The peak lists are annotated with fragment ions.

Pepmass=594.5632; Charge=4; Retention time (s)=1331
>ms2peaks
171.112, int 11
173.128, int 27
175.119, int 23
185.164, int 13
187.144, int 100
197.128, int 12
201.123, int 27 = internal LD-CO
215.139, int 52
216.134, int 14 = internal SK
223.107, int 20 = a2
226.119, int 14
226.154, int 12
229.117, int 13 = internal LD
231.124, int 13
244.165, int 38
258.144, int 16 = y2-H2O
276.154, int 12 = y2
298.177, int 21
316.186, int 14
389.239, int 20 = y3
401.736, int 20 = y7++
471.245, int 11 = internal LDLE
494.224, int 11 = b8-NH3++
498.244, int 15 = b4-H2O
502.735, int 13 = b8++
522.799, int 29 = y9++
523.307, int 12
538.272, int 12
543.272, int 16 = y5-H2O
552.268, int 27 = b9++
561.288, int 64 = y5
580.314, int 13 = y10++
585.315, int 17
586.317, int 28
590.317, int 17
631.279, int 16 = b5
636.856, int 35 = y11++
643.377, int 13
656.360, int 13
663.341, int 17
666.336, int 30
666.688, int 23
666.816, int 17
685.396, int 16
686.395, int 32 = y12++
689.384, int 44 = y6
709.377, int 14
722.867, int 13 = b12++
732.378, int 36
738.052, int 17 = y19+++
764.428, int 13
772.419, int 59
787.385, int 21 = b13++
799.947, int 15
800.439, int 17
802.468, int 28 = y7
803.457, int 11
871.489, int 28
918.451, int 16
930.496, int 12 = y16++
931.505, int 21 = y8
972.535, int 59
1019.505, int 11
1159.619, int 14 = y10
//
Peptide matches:
1. YSKHDMNKVLDLELKGDIEK (99%)
Mods: none
Molecular formula: C104H171N27O34S
Precursor mass error: +1.4 ppm
Source protein: Annexin A1 (ANXA1, P04083)
Position in protein: 243-262
Observed mass: 2374.224 Da
Residues the ladder does not order: S2-H4, M6-K8, G16-D17, E19-K20

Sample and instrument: Biological source: Homo sapiens. The study asks which proteins human primary monocyte-derived macrophages secrete in extracellular vesicles during influenza A virus infection. Vesicles were isolated from macrophage culture supernatants and analysed by LC-MS/MS. Enzymatic digestion was performed using trypsin. Fragmentation was carried out by HCD.